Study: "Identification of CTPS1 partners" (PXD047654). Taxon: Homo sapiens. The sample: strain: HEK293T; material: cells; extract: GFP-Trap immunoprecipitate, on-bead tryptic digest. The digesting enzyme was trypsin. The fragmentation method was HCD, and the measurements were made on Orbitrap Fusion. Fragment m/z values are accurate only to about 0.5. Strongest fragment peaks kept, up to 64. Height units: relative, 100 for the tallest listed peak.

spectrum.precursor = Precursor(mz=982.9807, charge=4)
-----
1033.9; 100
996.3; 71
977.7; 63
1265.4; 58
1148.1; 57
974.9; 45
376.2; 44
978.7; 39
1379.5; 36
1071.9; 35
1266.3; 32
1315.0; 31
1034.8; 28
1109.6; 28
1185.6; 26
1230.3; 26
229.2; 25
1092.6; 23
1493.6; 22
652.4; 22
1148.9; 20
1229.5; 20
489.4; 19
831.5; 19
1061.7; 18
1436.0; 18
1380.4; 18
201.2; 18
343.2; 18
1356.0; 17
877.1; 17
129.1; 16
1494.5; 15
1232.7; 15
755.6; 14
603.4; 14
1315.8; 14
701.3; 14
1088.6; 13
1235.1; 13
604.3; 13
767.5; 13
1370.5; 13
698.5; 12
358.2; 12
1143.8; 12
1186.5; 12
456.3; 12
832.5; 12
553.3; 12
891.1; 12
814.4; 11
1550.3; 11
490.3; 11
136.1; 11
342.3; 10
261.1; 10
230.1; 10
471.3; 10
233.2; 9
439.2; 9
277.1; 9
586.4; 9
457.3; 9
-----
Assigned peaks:
ion	m/z
imm(Y)	136.1
a2	201.2
b2	229.2
b3-H2O	358.2
b3	376.2
y3	439.2
b4-H2O	471.3
b4	489.4
y4	553.3
b5-H2O	586.4
y5	652.4
b6-NH3	701.3
y13 2+	755.6
y6	767.5
b7-NH3 or y22-H2O 3+	814.4
b7	831.5
b7 iso1	832.5
y24 3+	877.1
b17 2+	974.9
y8	977.7
y8 iso1	978.7
y27 3+	996.3
y28 3+	1033.9
y9	1092.6
b20 2+ or y30 3+	1109.6
y21 2+	1148.1
y32 3+	1185.6
y23 2+	1265.4
y24 2+	1315.0
y25-H2O 2+	1370.5
y25 2+	1379.5
y26 2+	1436.0
y27 2+	1493.6
Best hit: VEM(ox)LDNLLDIEVAYSLLRGGSDDSSKDPIDVNYEK [99%]
Formula: C169H270N42O63S
Calculated mass: 3927.8936 Da
Error: +0.0 ppm
Explained intensity: 65%
Cleavages seen: 18 of 34
Protein match: Poly [ADP-ribose] polymerase 1 (PARP1, P09874)
Residues: 762-796
Species: Homo sapiens
Precursor neutral mass: 3927.894 Da
Order not fixed by the main ion series: V1-E2, D5-L7, A13-Y14, S15-L17, R18-D22, D23-K26, P28-I29, Y33-K35